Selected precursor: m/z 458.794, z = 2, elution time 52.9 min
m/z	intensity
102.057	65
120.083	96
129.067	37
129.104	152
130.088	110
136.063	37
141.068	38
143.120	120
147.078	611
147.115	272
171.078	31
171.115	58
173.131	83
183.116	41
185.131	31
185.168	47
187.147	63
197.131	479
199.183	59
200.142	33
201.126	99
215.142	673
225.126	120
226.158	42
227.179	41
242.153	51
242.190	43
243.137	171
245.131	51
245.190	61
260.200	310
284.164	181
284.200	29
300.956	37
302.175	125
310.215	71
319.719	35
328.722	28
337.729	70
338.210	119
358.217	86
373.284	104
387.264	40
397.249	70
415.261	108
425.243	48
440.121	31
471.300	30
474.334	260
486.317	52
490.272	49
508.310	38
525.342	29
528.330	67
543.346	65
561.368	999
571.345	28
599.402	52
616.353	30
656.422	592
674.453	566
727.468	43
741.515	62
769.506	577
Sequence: ELLSTILK (near certain, 99%)
Calculated monoisotopic mass: 915.5641 Da; Share of listed intensity explained: 55%; Cleavages seen: 6 of 7; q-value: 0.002; From protein: GNAT family N-acetyltransferase (RAK27_05800, A0AAW9JS96); Position in protein: 89-96; Taxon: Carnobacterium maltaromaticum
Peak identities:
147.115: y1
260.200: y2
373.284: y3
474.334: y4
561.368: y5
674.453: y6
337.729: y6(2+)
243.137: b2
129.104: y1-H2O
130.088: y1-NH3
242.190: y2-H2O
328.722: y6-H2O(2+)
225.126: b2-H2O
338.210: b3-H2O
425.243: b4-H2O
102.057: a1
215.142: a2
173.131: LS-CO internal
183.116: LS-H2O internal
199.183: LL-CO internal
201.126: LS internal
227.179: LL internal
284.164: LST-H2O internal
302.175: LST internal
415.261: LLST internal

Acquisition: Experimental condition: material: bacterial cells; medium: meat simulation medium; time: exponential growth phase. Protein cleavage by trypsin. Fragmentation by HCD; spectra measured on Q Exactive HF-X.